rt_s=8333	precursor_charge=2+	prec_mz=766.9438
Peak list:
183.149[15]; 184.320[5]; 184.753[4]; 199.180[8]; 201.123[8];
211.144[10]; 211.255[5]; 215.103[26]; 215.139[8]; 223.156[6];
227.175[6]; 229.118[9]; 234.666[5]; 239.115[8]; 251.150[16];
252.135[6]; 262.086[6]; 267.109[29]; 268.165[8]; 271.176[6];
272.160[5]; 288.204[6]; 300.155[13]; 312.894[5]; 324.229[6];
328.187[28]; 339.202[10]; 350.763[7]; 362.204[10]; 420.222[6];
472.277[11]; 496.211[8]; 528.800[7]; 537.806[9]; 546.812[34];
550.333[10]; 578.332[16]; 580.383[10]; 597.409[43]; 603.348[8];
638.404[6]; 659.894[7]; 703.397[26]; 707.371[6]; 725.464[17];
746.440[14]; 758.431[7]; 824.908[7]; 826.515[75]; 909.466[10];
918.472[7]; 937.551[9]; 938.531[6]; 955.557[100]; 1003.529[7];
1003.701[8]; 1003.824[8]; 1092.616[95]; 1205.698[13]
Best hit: VDLLHETQPLVLR (99%)
Modifications: none
Error: +0.5 ppm
Intensity explained: 77%
Backbone bonds with an ion: 8 of 12
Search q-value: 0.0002
Protein: Alcohol dehydrogenase, zinc-containing (CT1275, Q8KCY2)
Position in protein: 7-19
Taxon: Chlorobaculum tepidum
Measured neutral mass: 1531.873 Da
Stretches of unproven order: V1-D2, P9-V11, L12-R13
Peak labels:
mz,ion
183.149,internal-PL-CO
199.180,internal-LL-CO
201.123,internal-DL-CO
211.144,internal-PL
215.103,b2
223.156,internal-LH-CO
227.175,internal-LL
229.118,internal-DL
239.115,internal-HE-CO
251.150,internal-LH
267.109,internal-HE
271.176,y2-NH3
288.204,y2
328.187,b3
339.202,internal-QPL
496.211,internal-HETQ
537.806,y9-H2O²⁺
546.812,y9²⁺
550.333,a5
578.332,b5
580.383,y5-NH3
597.409,y5
603.348,y10²⁺
659.894,y11²⁺
707.371,b6
725.464,y6
758.431,parent-NH3²⁺
826.515,y7
918.472,b8-H2O
937.551,y8-H2O
938.531,y8-NH3
955.557,y8
1092.616,y9
1205.698,y10

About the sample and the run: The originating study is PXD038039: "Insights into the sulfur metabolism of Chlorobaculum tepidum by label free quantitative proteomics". The biological source of the sample is Chlorobaculum tepidum TLS. Enzymatic digestion was performed using trypsin. The spectra were recorded with HCD fragmentation.